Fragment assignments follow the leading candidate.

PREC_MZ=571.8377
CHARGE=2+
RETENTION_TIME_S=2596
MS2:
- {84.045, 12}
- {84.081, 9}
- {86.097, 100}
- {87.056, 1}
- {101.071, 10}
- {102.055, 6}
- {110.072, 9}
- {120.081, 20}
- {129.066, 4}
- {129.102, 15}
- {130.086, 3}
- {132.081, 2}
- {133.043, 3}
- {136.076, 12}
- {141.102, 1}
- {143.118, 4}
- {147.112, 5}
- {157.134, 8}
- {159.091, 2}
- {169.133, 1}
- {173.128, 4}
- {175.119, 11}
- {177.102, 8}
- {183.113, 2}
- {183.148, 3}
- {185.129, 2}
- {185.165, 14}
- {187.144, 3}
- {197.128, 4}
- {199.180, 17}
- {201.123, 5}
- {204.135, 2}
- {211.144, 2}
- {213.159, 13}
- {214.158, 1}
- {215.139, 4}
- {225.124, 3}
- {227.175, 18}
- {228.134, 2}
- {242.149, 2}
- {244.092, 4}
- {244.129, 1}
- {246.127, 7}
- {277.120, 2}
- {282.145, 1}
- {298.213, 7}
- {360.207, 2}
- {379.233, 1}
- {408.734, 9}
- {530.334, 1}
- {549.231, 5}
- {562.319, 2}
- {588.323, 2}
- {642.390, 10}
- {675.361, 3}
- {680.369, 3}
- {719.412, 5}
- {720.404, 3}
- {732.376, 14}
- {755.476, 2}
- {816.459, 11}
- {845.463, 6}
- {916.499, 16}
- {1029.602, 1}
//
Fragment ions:
* 175.119 = y1+
* 588.323 = y5+
* 675.361 = y6+
* 732.376 = y7+
* 845.463 = y8+
* 916.499 = y9+
* 1029.602 = y10+
* 227.175 = b2+
* 298.213 = b3+
* 199.180 = a2+
* 101.071 = internal GA-CO
* 129.066 = internal GA
* 157.134 = internal LA-CO
* 185.129 = internal LA
* 242.149 = internal ALG
* 86.097 = immonium L/I
* 159.091 = immonium W
Potential peptides: {"LLALGSGAWVR": "secure, 99%"}
Calculated mass: 1141.6608 Da
Backbone bonds with an ion: 7 of 10
Species: Homo sapiens
Precursor neutral mass: 1141.661 Da
Residues the ladder does not order: G7-V10

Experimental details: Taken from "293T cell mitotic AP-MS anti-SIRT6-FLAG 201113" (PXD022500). Sample organism: Homo sapiens. Experimental condition: strain: HEK293T; material: cells; treatment: paclitaxel (mitotic arrest); time: mitosis; medium: DMEM with 10% fetal bovine serum; extract: anti-FLAG immunoprecipitation, in-gel digest. The proteins underwent trypsin digestion. MS2 spectra: HCD, acquired on Q Exactive HF.